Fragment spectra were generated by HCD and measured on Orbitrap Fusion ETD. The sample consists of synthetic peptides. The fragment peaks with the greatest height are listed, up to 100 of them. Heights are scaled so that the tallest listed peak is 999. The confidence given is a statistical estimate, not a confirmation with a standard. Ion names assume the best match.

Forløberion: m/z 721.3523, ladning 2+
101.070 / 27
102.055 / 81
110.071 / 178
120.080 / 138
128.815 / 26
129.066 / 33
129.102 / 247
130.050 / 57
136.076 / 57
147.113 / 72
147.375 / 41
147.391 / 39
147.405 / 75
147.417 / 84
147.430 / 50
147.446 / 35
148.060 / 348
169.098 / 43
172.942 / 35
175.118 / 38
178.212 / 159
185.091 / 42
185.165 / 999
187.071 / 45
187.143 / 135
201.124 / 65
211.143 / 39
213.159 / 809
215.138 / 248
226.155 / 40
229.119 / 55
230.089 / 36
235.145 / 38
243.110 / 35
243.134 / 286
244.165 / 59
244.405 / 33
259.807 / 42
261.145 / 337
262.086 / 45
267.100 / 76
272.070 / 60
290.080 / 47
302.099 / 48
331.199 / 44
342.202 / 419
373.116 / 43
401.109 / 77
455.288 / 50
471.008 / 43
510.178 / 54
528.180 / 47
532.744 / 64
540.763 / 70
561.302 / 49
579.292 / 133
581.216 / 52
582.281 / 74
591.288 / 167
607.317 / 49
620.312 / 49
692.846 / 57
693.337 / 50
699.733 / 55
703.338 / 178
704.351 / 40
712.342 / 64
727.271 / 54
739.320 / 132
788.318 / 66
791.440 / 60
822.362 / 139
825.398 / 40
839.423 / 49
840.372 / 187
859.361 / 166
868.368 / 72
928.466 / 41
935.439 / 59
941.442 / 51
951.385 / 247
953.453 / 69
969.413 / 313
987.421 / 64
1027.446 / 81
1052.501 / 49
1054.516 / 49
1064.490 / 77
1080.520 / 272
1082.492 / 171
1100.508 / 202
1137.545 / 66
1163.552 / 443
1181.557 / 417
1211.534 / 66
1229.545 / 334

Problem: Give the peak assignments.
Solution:
  148.060 y1 +E
  261.145 y2 +L
  788.318 y6
  859.361 y7 +A
  987.421 y8 +Q
  1100.508 y9 +L
  1229.545 y10 +E
  213.159 b2 +VL
  342.202 b3 +E
  455.288 b4 +L
  791.440 b7 +QAH
  1080.520 b9 +C(cam)E
  540.763 b9 2+
  1181.557 b10 +T
  591.288 b10 2+
  130.050 y1-H2O
  243.134 y2-H2O
  969.413 y8-H2O
  1082.492 y9-H2O
  1211.534 y10-H2O
  1163.552 b10-H2O
  582.281 b10-H2O 2+
  185.165 a2
  712.342 p-H2O 2+
  187.143 TL-CO internal
  215.138 TL internal
  262.086 C(cam)E-CO internal
  272.070 C(cam)E-H2O internal
  290.080 C(cam)E internal
  528.180 HC(cam)ET internal
  101.070 Imm-Q
  102.055 Imm-E
  110.071 Imm-H

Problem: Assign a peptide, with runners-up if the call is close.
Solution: {"VLELQAHC(cam)ETLE": "very strong"}

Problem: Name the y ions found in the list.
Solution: y1, y2, y6, y7, y8, y9 and y10.